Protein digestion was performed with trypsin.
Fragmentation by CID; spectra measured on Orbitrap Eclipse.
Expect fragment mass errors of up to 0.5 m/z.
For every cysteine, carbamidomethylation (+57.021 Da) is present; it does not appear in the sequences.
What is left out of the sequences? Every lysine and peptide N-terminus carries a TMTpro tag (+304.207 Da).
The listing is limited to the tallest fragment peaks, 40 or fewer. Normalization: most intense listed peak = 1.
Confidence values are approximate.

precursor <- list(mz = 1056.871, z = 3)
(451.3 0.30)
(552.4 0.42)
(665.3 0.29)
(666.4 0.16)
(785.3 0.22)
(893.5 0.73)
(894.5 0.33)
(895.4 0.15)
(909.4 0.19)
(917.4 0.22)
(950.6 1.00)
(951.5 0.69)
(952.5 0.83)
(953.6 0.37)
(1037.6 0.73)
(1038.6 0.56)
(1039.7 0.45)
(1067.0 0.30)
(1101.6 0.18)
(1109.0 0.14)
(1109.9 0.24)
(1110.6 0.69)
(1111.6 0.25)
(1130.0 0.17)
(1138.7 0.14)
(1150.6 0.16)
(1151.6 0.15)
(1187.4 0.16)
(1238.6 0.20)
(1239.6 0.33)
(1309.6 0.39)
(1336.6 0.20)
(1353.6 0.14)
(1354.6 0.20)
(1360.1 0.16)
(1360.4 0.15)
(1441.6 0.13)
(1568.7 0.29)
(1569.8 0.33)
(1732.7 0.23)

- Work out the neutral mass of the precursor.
  A neutral mass of 3167.591 Da follows from (m/z − 1.00728) × 3.

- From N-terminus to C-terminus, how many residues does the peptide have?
  Residue count: 25.

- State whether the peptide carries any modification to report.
  No modifications to list.

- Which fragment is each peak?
  y1	451.3
y2	552.4
y3	665.3
y5	893.5
y6	950.6
y7	1037.6
y8	1150.6
y19 2+	1109.0
b6	952.5
b8	1110.6
b9	1238.6
b10	1353.6
b13	1568.7
b13 2+	785.3
b15 2+	917.4
b18 2+	1067.0
b19 2+	1109.9
b20 2+	1138.7
b21 2+	1187.4
b23 2+	1309.6
b24 2+	1360.1
b20-H2O 2+ or b20-NH3 2+	1130.0
b10-NH3 or y10	1336.6
y3 isotope	666.4
y5 isotope	894.5
y6 isotope	951.5
b6 isotope	953.6
y7 isotope	1038.6
b8 isotope	1111.6
b13 isotope	1569.8

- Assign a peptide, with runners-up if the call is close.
  YGAQDISAQDSGAYTGEISGPMLTK
Confidence in the match: confident

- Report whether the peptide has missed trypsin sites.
  No, none.